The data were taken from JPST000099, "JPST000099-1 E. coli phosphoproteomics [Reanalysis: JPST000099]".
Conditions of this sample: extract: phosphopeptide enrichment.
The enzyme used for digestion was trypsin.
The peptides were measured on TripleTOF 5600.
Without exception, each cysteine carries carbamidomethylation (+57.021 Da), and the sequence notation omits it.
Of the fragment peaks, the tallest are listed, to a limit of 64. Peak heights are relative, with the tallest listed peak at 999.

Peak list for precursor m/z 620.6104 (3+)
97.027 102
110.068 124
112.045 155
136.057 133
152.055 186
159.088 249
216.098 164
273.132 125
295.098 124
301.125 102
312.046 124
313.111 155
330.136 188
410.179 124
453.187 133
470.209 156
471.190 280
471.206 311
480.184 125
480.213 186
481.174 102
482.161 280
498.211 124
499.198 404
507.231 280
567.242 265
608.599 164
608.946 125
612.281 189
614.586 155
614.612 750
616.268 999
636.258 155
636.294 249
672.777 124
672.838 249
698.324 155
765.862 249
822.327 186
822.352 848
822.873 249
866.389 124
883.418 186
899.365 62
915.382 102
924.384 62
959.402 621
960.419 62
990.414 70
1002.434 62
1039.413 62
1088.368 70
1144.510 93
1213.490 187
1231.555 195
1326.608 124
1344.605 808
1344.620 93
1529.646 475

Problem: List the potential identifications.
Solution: QSNWLSGQHGEEGGSMR, 99%

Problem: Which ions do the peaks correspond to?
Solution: 507.231 y(5) | 636.294 y(6) +E | 822.352 y(8) +GE | 959.402 y(9) +H | 480.213 y(9)++ | 1144.510 y(11) +GQ | 616.268 y(12)++ +S | 1344.605 y(13) +L | 765.862 y(14)++ +W | 822.873 y(15)++ +N | 866.389 y(16)++ +S | 216.098 b(2) +QS | 330.136 b(3) +N | 471.206 y(9)-H2O++ | 1213.490 y(12)-H2O | 1326.608 y(13)-H2O | 313.111 b(3)-NH3 | 498.211 b(4)-H2O | 499.198 b(4)-NH3 | 612.281 b(5)-NH3 | 698.324 b(6)-H2O | 883.418 b(8)-H2O | 614.612 p-H2O+++ | 410.179 int(SGQH)

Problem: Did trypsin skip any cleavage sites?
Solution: No missed sites.